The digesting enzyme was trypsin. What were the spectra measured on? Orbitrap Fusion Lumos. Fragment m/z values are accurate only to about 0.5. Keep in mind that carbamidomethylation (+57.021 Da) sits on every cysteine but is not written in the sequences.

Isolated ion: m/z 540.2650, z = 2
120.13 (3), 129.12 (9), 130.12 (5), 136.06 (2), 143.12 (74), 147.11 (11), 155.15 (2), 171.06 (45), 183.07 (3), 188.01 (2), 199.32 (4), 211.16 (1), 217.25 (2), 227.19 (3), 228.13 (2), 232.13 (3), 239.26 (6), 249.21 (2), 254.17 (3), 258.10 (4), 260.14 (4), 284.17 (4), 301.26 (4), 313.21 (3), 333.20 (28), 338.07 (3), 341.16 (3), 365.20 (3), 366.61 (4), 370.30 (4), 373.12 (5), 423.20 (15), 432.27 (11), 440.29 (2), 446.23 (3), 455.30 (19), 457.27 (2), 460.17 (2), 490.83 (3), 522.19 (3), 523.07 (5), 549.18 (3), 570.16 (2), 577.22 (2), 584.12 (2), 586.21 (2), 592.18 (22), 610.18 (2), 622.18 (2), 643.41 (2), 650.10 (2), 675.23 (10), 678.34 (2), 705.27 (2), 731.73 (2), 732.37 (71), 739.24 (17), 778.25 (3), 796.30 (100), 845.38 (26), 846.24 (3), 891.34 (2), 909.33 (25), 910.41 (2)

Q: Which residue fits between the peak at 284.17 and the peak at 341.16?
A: For a gap of 56.99, the match is glycine (G), with residue mass 57.02.

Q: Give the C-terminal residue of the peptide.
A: That is lysine (K).

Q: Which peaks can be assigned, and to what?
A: y1 +K at 147.11, y3 +GE at 333.20, y4 +V at 432.27, y5 +C at 592.18, y6 +M[Oxidation] at 739.24, y6++ at 370.30, y7 +G at 796.30, y8 +L at 909.33, y8++ at 455.30, b2 +GL at 171.06, b3 +L at 284.17, b4 +G at 341.16, y1-H2O at 129.12, y2-H2O at 258.10, y7-H2O at 778.25, y8-H2O at 891.34, a2 at 143.12, a4 at 313.21, y8 13C at 910.41

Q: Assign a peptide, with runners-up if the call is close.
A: GLLGM[Oxidation]CVGEK [99%]

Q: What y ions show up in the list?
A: y1, y3, y4, y5, y6, y7 and y8.

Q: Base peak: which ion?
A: What appears at m/z 796.30 is y7, namely the last 7 residues (GMCVGEK), charge 1+.